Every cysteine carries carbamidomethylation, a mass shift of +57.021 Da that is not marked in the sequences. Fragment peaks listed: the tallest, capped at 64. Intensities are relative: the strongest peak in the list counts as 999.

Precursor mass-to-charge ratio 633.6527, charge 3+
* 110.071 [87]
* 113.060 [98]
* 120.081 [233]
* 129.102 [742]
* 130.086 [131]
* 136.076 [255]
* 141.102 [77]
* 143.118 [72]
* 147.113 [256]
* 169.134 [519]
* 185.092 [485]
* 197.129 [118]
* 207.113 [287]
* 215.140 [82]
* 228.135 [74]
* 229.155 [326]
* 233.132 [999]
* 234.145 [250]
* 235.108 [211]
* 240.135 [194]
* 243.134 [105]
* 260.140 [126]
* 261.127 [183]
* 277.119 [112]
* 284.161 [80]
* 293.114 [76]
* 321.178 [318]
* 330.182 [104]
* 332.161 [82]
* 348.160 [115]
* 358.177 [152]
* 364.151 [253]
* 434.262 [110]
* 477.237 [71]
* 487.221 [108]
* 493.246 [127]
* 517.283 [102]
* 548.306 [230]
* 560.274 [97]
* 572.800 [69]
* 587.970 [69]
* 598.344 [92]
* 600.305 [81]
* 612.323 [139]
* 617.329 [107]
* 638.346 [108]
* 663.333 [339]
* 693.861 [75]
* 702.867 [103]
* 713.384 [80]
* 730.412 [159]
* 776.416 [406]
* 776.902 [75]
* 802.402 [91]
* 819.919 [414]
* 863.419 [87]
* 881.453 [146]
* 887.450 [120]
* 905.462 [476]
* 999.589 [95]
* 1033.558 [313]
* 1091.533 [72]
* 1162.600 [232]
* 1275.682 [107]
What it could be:
  M[+15.9949]ISFELEKEIDNLSSK (confidence 0.99)
Mods: oxidation on M1
Theoretical neutral mass: 1897.9343 Da
Precursor error: +1.0 ppm
Bond coverage: 14 of 15
Neutral mass: 1897.936 Da
Order not fixed by the main ion series: M1-I2
Annotation: a2+ = 233.132 | y1-H2O+ = 129.102 | y8+ = 905.462 | y14++ = 819.919 | y7+ = 776.416 | y6+ = 663.333 | y3+ = 321.178 | y9+ = 1033.558 | int SF-CO = 207.113 | y1+ = 147.113 | int SFE = 364.151 | y2+ = 234.145 | imm(F) = 120.081 | y10+ = 1162.600 | y5+ = 548.306 | int SF = 235.108 | b2+ = 261.127 | precursor-CH4SO+++ = 612.323 | y1-NH3+ = 130.086 | y8-H2O+ = 887.450 | b2-CH4SO+ = 197.129 | b3+ = 348.160 | int FE = 277.119 | y4+ = 434.262 | y11++ = 638.346 | y11+ = 1275.682 | int EL = 243.134 | y12++ = 702.867 | y9++ = 517.283 | b5-CH4SO+ = 560.274 | b7-CH4SO+ = 802.402 | int EL-CO = 215.140 | b3-CH4SO+ = 284.161 | y12-H2O++ = 693.861 | int NL = 228.135 | int ISFE = 477.237 | y10-H2O++ = 572.800

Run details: Sample organism: Borreliella burgdorferi. Conditions of this sample: run type: fraction series; strain: B31-5A4; extract: total proteome, high pH reversed-phase fractionation; fraction: fraction 10.